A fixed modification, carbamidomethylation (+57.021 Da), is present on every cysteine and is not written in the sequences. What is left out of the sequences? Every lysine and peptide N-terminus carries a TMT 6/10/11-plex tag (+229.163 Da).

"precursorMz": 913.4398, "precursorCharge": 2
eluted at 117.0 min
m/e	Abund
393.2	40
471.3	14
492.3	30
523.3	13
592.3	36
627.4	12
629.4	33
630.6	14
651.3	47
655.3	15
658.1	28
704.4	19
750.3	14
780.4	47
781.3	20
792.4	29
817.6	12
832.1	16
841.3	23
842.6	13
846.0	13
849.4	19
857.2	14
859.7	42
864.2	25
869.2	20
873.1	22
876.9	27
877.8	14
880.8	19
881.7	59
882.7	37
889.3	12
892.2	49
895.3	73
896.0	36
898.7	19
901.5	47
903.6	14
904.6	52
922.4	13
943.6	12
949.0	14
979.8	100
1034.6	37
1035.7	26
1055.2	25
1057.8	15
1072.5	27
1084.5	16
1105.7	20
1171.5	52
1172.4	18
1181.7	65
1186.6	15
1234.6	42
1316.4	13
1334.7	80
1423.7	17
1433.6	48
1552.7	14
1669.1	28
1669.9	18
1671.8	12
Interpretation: YVYSYEAESSSGVR [99%]
Mods: only the fixed ones | Elemental formula: C78[13C]4H121N18[15N]O28 | Calculated mass: 1824.8733 Da | Precursor mass error: -4.5 ppm | Protein match: Apolipoprotein B-100 (Apob, Q7TMA5) | Species: Rattus norvegicus | Measured neutral mass: 1824.865 Da
What each peak is: y6 (592.3); y8 (792.4); y10 (1084.5); y11 (1171.5); y12 (1334.7); y13 (1433.6); b1 (393.2); b2 (492.3); b3 (655.3); b6 (1034.6); b7 (1105.7); b8 (1234.6); b12 (1552.7); y7-NH3 (704.4); a3 (627.4); parent-H2O++ (904.6); b6 M+1 (1035.7); y11 M+1 (1172.4)

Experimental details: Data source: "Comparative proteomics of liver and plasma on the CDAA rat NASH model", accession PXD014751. The sample was taken from Rattus norvegicus. The sample: strain: Han Wistar (RjHan:WI); time: 12 weeks on diet; diet: CDAA and CSAA animals mixed in one TMT plex. Protein digestion was performed with trypsin. Instrument = Orbitrap Fusion Lumos; fragmentation = CID. Fragment tolerance: 0.5 m/z.